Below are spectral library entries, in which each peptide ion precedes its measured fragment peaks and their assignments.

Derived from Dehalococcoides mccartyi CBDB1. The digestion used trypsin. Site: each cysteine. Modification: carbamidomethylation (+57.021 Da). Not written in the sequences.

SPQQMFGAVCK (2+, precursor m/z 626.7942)
129.1021	13	y(1)-H2O
147.1128	18	y(1)
157.0968	35	a(2)
185.0923	32	b(2)
210.0252	49	?
218.0587	14	?
226.1175	14	int. PQ
242.3163	14	?
274.6594	15	?
288.2536	15	?
297.1312	19	?
307.1437	57	y(2)
323.1098	15	?
336.5536	14	?
336.6245	14	?
338.8891	15	?
341.5486	13	?
353.1576	35	?
357.1525	14	?
367.1726	48	?
406.2122	22	y(3)
406.4194	14	?
408.9675	15	?
415.2171	15	?
441.2099	22	b(4)
442.8784	14	?
494.9178	14	?
515.1035	13	?
518.2138	18	?
525.7474	40	?
534.2711	62	y(5)
572.2514	16	b(5)
574.7639	30	y(10)-NH3(2+)
583.2785	84	y(10)(2+)
596.2867	17	?
596.7709	14	?
608.3079	19	?
617.8152	36	?
618.2795	19	precursor-NH3(2+)
635.8278	14	?
681.3400	87	y(6)
716.9347	14	?
719.4058	15	?
724.3745	41	?
742.6803	14	?
758.8667	13	?
764.0122	21	?
776.3419	16	b(7)
812.3806	100	y(7)
829.9399	15	?
857.3972	14	?
867.8181	14	?
910.4747	13	?
923.4146	46	y(8)-NH3
940.4396	51	y(8)
997.5027	20	?
1003.6422	16	?
1051.4681	26	y(9)-NH3
1068.4969	44	y(9)
1083.5437	15	?
1122.9033	15	?
1124.9949	15	?
1130.3127	15	?
1131.8843	15	?
Certainty: 99%

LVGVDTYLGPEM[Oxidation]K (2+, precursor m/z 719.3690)
120.7124	3	?
126.9677	3	?
127.4984	3	?
129.1021	7	y(1)-H2O
135.0284	3	?
135.6813	3	?
143.5058	3	?
151.9908	6	?
152.8267	3	?
153.0695	5	?
153.1233	4	?
153.8070	3	?
170.2170	3	?
185.1652	88	a(2)
192.4417	5	?
210.0253	10	?
213.1598	38	b(2)
227.4508	5	?
231.4280	5	?
241.3376	6	?
270.1813	29	b(3)
294.1479	12	y(2)
319.1524	6	?
327.2101	5	?
334.2224	14	?
341.2547	26	a(4)
369.2493	9	b(4)
384.3865	6	?
385.2101	6	?
412.5890	6	?
434.3705	5	?
445.0262	5	?
455.8462	6	?
513.2706	14	y(5)-CH4SO
518.9474	6	?
520.2448	16	y(4)
577.2664	63	y(5)
604.2897	8	y(11)-H2O(2+)
616.6426	7	?
626.3531	8	y(6)-CH4SO
642.7803	6	?
649.3207	10	?
662.8315	6	y(12)(2+)
688.3657	6	?
690.3494	31	y(6)
724.9509	5	?
749.3793	5	?
794.2074	6	?
833.9998	6	?
844.4599	5	?
853.4142	11	y(7)
855.4407	5	?
890.4651	7	y(8)-CH4SO
952.4523	6	?
954.4616	17	y(8)
962.3806	6	?
1005.4886	21	y(9)-CH4SO
1028.0117	5	?
1062.1075	6	?
1069.4902	67	y(9)
1147.2739	7	?
1161.5812	33	y(11)-CH4SO
1168.5630	8	y(10)
1225.5792	100	y(11)
Certainty: 99%

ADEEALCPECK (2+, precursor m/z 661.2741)
130.0858	10	y(1)-NH3
141.0655	10	?
147.1131	22	y(1)
157.0966	10	?
159.0759	9	a(2)
185.0920	8	?
187.0717	25	b(2)
197.1280	9	?
210.0254	18	?
221.0956	25	?
223.0910	8	?
231.0793	7	?
245.0768	12	int. DE
249.0904	57	?
251.0845	17	?
259.0919	10	int. EE
260.1966	10	?
307.1431	26	y(2)
312.1185	10	int. EEA-H2O
316.1139	22	b(3)
330.1289	12	int. EEA
344.1636	9	?
346.4944	7	?
362.1751	16	?
374.1191	8	int. DEE
418.2656	7	?
427.1457	8	b(4)-H2O
445.1578	21	b(4)
516.1950	22	b(5)
533.2394	98	y(4)
558.2407	7	?
584.2562	7	?
618.7880	9	?
619.2898	10	?
619.7897	25	?
628.7946	23	?
629.2863	18	?
651.7874	40	?
675.2606	8	y(5)-H2O
676.2397	13	y(5)-NH3
693.2704	100	y(5)
714.3369	8	?
715.3385	9	?
806.3547	72	y(6)
842.3868	8	?
843.3773	14	?
877.3923	87	y(7)
892.4119	14	?
893.4139	25	?
894.4125	28	?
956.4058	12	?
957.4113	34	?
958.4095	53	?
959.4099	61	?
1006.4196	32	?
1007.5192	12	?
1008.4954	13	?
1070.4976	18	?
1071.4934	38	?
1072.4940	45	?
1135.4772	13	y(9)
1173.5420	12	?
1182.5342	7	?
1183.5247	11	?
Certainty: 99%

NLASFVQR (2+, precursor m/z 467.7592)
129.1023	2	?
147.1128	2	?
155.1181	5	?
173.1288	1	?
174.0551	9	?
175.1189	6	y(1)
183.1130	8	?
185.1654	3	?
187.1445	2	?
199.1812	2	?
200.1395	68	a(2)
201.1239	1	?
207.1132	2	?
210.0254	4	?
211.1077	3	b(2)-NH3
212.0215	1	?
217.1190	6	?
228.1344	22	b(2)
240.1350	3	?
259.0939	1	?
260.3849	1	?
262.0828	3	?
265.1187	2	?
269.1238	1	?
273.5364	2	?
275.1255	4	?
282.1450	4	b(3)-NH3
286.1512	3	y(2)-NH3
299.1716	8	b(3)
303.1784	4	y(2)
326.1365	1	?
362.1575	3	?
368.1924	2	b(4)-H2O
369.1770	2	b(4)-NH3
375.1660	2	?
402.2455	5	y(3)
408.3222	2	?
415.7291	4	?
449.1990	2	?
449.2323	2	?
450.2628	2	?
472.2817	2	?
485.2493	3	?
490.2895	2	?
532.2889	2	y(4)-NH3
549.3144	8	y(4)
561.2997	8	?
617.2775	2	?
618.3388	2	y(5)-H2O
619.3294	6	?
636.3473	48	y(5)
674.3841	4	?
689.3743	3	y(6)-H2O
690.3691	2	?
707.3845	100	y(6)
766.3980	2	?
812.4376	2	?
820.4666	3	y(7)
830.4523	15	?
853.4290	2	?
854.4318	2	?
859.4306	1	?
897.6767	2	?
940.4599	2	?
Certainty: 99%

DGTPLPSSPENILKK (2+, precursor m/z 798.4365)
129.1019	3	y(1)-H2O
147.1127	2	y(1)
182.0564	3	?
183.1495	11	int. PL-CO
200.0665	3	?
210.0248	3	?
211.1443	11	int. PL
213.9893	3	?
228.0974	4	?
246.1073	3	a(3)
257.4078	2	?
271.1039	18	?
274.1031	7	b(3)
289.1143	19	?
304.1011	3	?
326.1706	3	?
327.1302	9	?
346.9906	3	?
347.1554	4	?
353.1464	6	b(4)-H2O
362.1664	3	?
371.1563	3	b(4)
372.1531	2	?
372.2241	8	?
390.1618	17	?
416.0172	2	?
438.2352	4	?
441.2467	5	?
456.2457	4	a(5)
466.2296	11	b(5)-H2O
484.2412	19	b(5)
506.1849	2	?
547.5706	2	?
556.8198	40	y(10)(2+)
560.3044	2	?
603.3127	18	?
603.8152	20	?
613.3621	3	y(11)(2+)
644.8360	3	?
653.8367	9	?
661.8881	46	y(12)(2+)
712.4112	4	y(13)(2+)
740.9243	7	y(14)(2+)
762.4033	7	?
780.9203	2	?
788.8870	6	?
789.4401	14	?
810.9393	2	?
833.4380	10	?
841.5151	9	y(7)
896.3966	3	?
929.5555	3	?
961.5013	12	?
966.5314	3	?
1015.5787	5	y(9)
1094.6201	3	y(10)-H2O
1108.5681	4	?
1112.6315	100	y(10)
1205.6172	59	?
1225.7125	6	y(11)
1306.6644	4	?
1307.6658	5	?
1322.7722	14	y(12)
1347.9908	2	?
Certainty: 99%